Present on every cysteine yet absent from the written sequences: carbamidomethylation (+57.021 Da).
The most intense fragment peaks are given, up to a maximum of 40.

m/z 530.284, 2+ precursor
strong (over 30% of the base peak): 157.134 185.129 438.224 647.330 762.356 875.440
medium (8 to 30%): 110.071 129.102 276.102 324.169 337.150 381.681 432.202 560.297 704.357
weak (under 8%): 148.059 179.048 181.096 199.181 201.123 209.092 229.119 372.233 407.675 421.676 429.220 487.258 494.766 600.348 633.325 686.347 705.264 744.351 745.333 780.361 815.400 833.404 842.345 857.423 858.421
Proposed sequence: AILDSKRPC [99%]
Mods: only the fixed ones | Monoisotopic mass: 1058.5543 Da | Matched intensity: 82% | Neutral mass: 1058.553 Da | Stretches of unproven order: none
Interpreted peaks: 157.134 (a2); 179.048 (y1); 185.129 (b2); 201.123 (internal LD-CO); 229.119 (internal LD); 276.102 (y2); 324.169 (y5 2+); 372.233 (internal SKR); 381.681 (y6 2+); 429.220 (y7-H2O 2+); 432.202 (y3); 438.224 (y7 2+); 494.766 (y8 2+); 560.297 (y4); 647.330 (y5); 744.351 (y6-H2O); 745.333 (y6-NH3); 762.356 (y6); 857.423 (y7-H2O); 858.421 (y7-NH3); 875.440 (y7)

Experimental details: Sample details: run type: standard. Spectra were acquired by HCD fragmentation. Material: synthetic peptides.